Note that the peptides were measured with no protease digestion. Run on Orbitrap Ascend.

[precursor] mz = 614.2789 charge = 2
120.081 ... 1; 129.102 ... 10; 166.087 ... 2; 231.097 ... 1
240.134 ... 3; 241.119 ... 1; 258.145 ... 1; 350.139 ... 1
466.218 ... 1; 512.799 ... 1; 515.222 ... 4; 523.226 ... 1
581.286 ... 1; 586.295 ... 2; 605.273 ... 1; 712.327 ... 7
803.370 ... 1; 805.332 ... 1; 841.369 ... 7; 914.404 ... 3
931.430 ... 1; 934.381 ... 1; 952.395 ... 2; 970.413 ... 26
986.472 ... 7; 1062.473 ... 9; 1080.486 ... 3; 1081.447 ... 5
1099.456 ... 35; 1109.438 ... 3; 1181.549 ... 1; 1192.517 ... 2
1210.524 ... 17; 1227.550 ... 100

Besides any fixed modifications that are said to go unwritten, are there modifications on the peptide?
No modifications to list.

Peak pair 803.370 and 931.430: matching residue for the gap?
The distance between the peaks is 128.060, which fits the residue mass of glutamine (Q), 128.059.

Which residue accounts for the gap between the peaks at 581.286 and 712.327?
Observed difference: 131.041. Matching residue: methionine (M). Residue mass: 131.040.

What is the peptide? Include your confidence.
KEEEMRQMF (prob. 99%)

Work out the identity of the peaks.
1227.550  parent
1099.456  y8
970.413  y7
1062.473  b8
841.369  y6
712.327  y5
1081.447  y8-H2O
914.404  b7-NH3
240.134  b2-H2O
952.395  y7-H2O
166.087  y1
258.145  b2
241.119  b2-NH3
120.081  imm(F)
931.430  b7
605.273  parent-H2O^2
581.286  y4
803.370  b6
523.226  b8-NH3^2
466.218  b7^2

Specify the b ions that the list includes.
b2, b6, b7 and b8.

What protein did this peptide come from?
Septin-6 (SEPTIN6, Q14141), residues 338 to 346; it is shared, with other genes numbering 2.

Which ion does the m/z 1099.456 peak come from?
The peak at m/z 1099.456 is assigned to y8, which represents the last 8 residues (EEEMRQMF), charge 1+.